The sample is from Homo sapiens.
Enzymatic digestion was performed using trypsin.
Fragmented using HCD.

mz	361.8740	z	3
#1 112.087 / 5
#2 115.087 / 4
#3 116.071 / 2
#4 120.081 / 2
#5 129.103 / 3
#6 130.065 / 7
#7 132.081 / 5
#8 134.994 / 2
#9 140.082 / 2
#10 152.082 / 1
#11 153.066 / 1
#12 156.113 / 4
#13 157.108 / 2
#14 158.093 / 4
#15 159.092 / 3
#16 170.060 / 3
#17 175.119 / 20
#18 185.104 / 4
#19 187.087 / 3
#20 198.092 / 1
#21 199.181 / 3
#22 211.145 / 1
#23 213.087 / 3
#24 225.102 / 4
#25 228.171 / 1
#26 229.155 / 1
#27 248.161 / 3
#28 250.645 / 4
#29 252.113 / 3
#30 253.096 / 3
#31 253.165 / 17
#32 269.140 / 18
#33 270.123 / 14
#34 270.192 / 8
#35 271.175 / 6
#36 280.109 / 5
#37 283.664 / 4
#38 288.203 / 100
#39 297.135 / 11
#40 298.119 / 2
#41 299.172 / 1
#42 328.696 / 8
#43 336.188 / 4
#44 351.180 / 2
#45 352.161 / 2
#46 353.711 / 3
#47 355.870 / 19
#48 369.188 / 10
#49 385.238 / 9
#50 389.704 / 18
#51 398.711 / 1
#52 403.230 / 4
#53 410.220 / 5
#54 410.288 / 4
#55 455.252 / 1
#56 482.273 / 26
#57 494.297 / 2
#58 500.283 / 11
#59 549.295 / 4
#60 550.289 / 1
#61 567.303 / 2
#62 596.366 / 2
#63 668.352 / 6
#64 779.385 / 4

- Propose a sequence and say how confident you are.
  QWLRPDIR
Assignment confidence: 0.99

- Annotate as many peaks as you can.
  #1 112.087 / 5 immonium R-17
#2 115.087 / 4 none
#3 116.071 / 2 none
#4 120.081 / 2 none
#5 129.103 / 3 none
#6 130.065 / 7 none
#7 132.081 / 5 none
#8 134.994 / 2 none
#9 140.082 / 2 none
#10 152.082 / 1 none
#11 153.066 / 1 none
#12 156.113 / 4 none
#13 157.108 / 2 y1-18
#14 158.093 / 4 y1-17
#15 159.092 / 3 immonium W
#16 170.060 / 3 none
#17 175.119 / 20 y1
#18 185.104 / 4 none
#19 187.087 / 3 none
#20 198.092 / 1 none
#21 199.181 / 3 none
#22 211.145 / 1 none
#23 213.087 / 3 int(PD)
#24 225.102 / 4 none
#25 228.171 / 1 none
#26 229.155 / 1 none
#27 248.161 / 3 none
#28 250.645 / 4 y4^2
#29 252.113 / 3 none
#30 253.096 / 3 none
#31 253.165 / 17 none
#32 269.140 / 18 none
#33 270.123 / 14 none
#34 270.192 / 8 y2-18
#35 271.175 / 6 y2-17
#36 280.109 / 5 none
#37 283.664 / 4 b4-18^2
#38 288.203 / 100 y2
#39 297.135 / 11 b2-18
#40 298.119 / 2 b2-17
#41 299.172 / 1 none
#42 328.696 / 8 y5^2
#43 336.188 / 4 none
#44 351.180 / 2 none
#45 352.161 / 2 none
#46 353.711 / 3 none
#47 355.870 / 19 precursor-18^3
#48 369.188 / 10 int(RPD)
#49 385.238 / 9 y6^2
#50 389.704 / 18 b6-18^2
#51 398.711 / 1 b6^2
#52 403.230 / 4 y3
#53 410.220 / 5 b3-18
#54 410.288 / 4 none
#55 455.252 / 1 b7^2
#56 482.273 / 26 y4-18
#57 494.297 / 2 none
#58 500.283 / 11 y4
#59 549.295 / 4 none
#60 550.289 / 1 none
#61 567.303 / 2 b4-17
#62 596.366 / 2 none
#63 668.352 / 6 none
#64 779.385 / 4 b6-17

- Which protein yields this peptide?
  SCAN domain-containing protein 1 (SCAND1, P57086), residues 135 to 142.

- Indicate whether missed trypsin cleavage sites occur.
  Missed cleavages: none.

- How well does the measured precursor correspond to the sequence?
  The mass error is +1.5 ppm, as the calculated m/z is 361.8734.